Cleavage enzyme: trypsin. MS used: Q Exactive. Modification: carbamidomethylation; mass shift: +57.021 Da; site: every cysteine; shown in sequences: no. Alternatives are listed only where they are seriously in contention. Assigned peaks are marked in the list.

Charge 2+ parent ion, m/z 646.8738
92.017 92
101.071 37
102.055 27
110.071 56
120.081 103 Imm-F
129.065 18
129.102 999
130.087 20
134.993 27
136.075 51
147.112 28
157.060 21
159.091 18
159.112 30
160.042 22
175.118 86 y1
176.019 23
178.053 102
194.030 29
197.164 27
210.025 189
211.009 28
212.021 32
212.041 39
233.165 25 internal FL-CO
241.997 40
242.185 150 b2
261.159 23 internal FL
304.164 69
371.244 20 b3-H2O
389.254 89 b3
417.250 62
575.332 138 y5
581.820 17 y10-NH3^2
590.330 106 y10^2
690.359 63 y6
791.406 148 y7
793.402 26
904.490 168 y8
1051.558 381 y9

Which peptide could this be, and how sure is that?
IKFLTDGMLVR [99%]

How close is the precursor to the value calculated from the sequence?
Compared with the calculated m/z (646.8734), the error amounts to +0.6 ppm.

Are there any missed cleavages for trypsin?
1 missed, following K2.

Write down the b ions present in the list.
b2 and b3.

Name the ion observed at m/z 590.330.
The annotation at m/z 590.330 is y10^2, which stands for the last 10 residues (KFLTDGMLVR), charge 2+.